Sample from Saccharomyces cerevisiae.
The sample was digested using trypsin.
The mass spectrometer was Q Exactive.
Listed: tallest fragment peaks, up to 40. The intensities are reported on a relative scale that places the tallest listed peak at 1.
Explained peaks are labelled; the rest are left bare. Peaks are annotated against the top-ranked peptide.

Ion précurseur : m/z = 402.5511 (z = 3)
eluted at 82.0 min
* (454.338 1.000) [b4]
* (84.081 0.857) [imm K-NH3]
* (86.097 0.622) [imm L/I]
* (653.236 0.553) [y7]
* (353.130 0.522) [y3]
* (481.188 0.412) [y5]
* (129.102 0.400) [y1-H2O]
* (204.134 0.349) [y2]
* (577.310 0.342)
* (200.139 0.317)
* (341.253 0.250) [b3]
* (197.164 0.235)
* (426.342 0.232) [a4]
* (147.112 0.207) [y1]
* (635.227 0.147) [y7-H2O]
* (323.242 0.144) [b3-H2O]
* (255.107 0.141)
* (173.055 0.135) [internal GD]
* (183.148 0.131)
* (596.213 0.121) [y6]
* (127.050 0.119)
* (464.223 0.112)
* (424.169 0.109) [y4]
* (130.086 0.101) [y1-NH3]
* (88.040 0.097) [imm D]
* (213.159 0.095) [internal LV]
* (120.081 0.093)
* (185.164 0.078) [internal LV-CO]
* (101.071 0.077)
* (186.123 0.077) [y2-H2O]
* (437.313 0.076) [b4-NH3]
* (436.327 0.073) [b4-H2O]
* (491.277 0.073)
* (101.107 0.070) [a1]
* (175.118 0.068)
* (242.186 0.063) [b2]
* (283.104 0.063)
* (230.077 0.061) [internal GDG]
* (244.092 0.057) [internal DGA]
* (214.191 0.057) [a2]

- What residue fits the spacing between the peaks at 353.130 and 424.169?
  A difference of 71.039 is observed; it matches alanine (A), residue mass 71.037.

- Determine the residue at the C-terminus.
  Lysine, i.e. K.

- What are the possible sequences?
  KLVIVGDGAC(+45.99)GK - 0.99

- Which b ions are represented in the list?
  b2, b3 and b4.

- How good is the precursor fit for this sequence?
  Theory gives m/z 402.5509; the error is then +0.6 ppm.

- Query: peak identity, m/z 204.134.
  m/z 204.134 is y2: the last 2 residues (GK), charge 1+.

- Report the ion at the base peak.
  The peak at m/z 454.338 comes from b4, that is, the first 4 residues (KLVI), charge 1+.